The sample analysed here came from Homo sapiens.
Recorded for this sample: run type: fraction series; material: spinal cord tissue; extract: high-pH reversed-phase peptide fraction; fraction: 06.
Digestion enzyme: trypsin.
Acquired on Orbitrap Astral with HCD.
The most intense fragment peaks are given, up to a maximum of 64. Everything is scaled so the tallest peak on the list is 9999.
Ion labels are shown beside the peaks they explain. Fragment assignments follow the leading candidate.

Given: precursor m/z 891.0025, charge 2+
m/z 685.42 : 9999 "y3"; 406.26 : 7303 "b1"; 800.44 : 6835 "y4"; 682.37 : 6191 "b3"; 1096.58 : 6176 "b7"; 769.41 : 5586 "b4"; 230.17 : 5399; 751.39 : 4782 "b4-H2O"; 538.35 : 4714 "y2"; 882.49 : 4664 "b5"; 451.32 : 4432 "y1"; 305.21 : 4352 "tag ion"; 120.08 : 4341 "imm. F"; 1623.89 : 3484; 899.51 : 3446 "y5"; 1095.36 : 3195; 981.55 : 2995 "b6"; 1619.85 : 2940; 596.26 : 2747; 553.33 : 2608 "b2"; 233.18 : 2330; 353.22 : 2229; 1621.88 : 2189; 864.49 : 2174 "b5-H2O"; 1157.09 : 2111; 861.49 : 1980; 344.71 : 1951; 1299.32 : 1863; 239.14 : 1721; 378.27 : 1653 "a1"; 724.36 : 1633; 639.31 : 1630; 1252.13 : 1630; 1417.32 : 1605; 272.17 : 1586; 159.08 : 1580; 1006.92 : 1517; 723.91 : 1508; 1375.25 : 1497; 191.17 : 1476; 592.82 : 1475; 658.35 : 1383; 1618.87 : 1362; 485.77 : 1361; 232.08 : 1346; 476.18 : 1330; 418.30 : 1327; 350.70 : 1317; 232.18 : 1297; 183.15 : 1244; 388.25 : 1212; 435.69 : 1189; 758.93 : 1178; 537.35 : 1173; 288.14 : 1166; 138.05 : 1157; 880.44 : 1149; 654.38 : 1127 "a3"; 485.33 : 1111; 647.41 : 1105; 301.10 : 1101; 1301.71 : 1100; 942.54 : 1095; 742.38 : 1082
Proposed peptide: (+304.21)-TFESLVDFSK(+304.21)
Probability: 0.99
Modified residues: a TMTpro tag on the N-terminus and a TMTpro tag on K10
Molecular formula: C70[13C]14H131N13[15N]4O24
Calculated monoisotopic mass: 1779.9904 Da
Precursor error: +0.0 ppm
Intensity explained: 52%
Bonds covered: 9 of 9
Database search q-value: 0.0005
From protein: Hydroxyacyl-coenzyme A dehydrogenase, mitochondrial (HADH, Q16836)
Location: 193-202
Taxon: Homo sapiens
Precursor neutral mass: 1779.990 Da
Residues the ladder does not order: none